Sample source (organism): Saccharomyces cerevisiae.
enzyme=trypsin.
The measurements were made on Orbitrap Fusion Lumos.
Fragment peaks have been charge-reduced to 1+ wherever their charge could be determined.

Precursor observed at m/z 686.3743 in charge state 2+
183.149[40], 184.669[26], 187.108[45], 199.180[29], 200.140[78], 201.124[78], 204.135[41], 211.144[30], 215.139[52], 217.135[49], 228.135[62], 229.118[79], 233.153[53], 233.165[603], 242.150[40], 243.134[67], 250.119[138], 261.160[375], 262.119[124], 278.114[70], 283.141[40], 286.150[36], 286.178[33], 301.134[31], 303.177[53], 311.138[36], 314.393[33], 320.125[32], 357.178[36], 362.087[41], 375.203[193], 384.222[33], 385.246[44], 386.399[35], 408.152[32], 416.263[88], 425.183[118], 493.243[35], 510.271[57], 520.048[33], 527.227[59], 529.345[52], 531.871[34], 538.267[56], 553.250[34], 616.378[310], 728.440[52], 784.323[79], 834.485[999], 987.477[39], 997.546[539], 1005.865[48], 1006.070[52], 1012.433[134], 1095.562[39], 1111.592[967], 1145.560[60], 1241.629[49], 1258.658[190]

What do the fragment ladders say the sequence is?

Neutral precursor mass: 1370.734 Da, from m/z 686.3743 at charge 2+.

y series read C-terminus first; origin at water plus a proton (19.018):
y2 303.177: +284.159 = a gap that may be Q + R (this step gives no order)
y3 416.263: +113.086 = L/I
y4 529.345: +113.082 = L/I
y5 616.378: +87.033 = S
y7 834.485: +218.107 = a gap that may be A + F (this step gives no order)
y8 997.546: +163.061 = Y
y9 1111.592: +114.046 = N
y10 1258.658: +147.066 = F
Step from the last y ion to MH+: 113.08 = L/I

b series, read from the N-terminus, starting from a proton (1.007):
b2 261.160: +260.153 = a gap that may be F + L/I (this step gives no order)
b3 375.203: +114.043 = N
b4 538.267: +163.064 = Y

That gives LFNY(218.107 Da)SLL(284.159 Da); these steps do not settle the rest. Leu and Ile weigh the same, so both are written L.

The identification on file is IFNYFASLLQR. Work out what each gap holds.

FA weighs 218.106, for the gap of 218.107.
QR weighs 284.160, for the gap of 284.159.
Calculated mass 1370.735 Da; observed 1370.734 Da.

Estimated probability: 99%
Ions assigned: 834.485: y7, 1111.592: y9, 233.165: a2, 997.546: y8, 261.160: b2, 616.378: y5, 375.203: b3, 1258.658: y10, 250.119: internal NY-CO, 262.119: internal FN, 425.183: internal FNY, 416.263: y3, 201.124: internal SL, 278.114: internal NY, 510.271: a4, 538.267: b4, 303.177: y2, 529.345: y4, 1241.629: y10-NH3, 385.246: internal ASLL, 242.150: internal LQ, 311.138: internal YF, 286.150: y2-NH3